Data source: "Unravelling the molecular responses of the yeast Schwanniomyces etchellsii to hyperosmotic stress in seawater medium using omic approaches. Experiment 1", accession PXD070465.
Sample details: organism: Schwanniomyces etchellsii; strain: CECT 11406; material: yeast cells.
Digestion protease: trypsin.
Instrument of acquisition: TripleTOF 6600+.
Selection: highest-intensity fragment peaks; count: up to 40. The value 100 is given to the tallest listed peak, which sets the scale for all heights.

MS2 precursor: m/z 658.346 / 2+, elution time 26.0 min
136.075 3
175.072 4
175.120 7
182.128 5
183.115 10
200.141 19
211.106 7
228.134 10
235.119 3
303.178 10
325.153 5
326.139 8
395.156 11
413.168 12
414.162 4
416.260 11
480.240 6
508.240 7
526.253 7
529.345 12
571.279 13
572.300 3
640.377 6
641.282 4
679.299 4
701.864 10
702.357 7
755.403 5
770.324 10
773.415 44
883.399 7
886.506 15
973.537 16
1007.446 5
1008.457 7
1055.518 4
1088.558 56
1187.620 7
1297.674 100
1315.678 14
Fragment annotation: 175.120 [y1 +R], 303.178 [y2 +Q], 416.260 [y3 +L], 529.345 [y4 +L], 773.415 [y6 +DE], 886.506 [y7 +L], 973.537 [y8 +S], 1088.558 [y9 +D], 1187.620 [y10 +V], 228.134 [b2 +QV], 640.377 [y5-H2O], 755.403 [y6-H2O], 211.106 [b2-NH3], 325.153 [b3-H2O], 326.139 [b3-NH3], 413.168 [b4-NH3], 526.253 [b5-NH3], 641.282 [b6-NH3], 770.324 [b7-NH3], 883.399 [b8-NH3], 200.141 [a2], 1315.678 [precursor]
Rank 1: QVDSLDELLQR
ID confidence: 0.99
Other candidates: none
Mods: none
Monoisotopic mass: 1314.6779 Da
Intensity explained: 59%
Bond coverage: 9 of 10
Precursor neutral mass: 1314.677 Da
Order taken from the database: D6-E7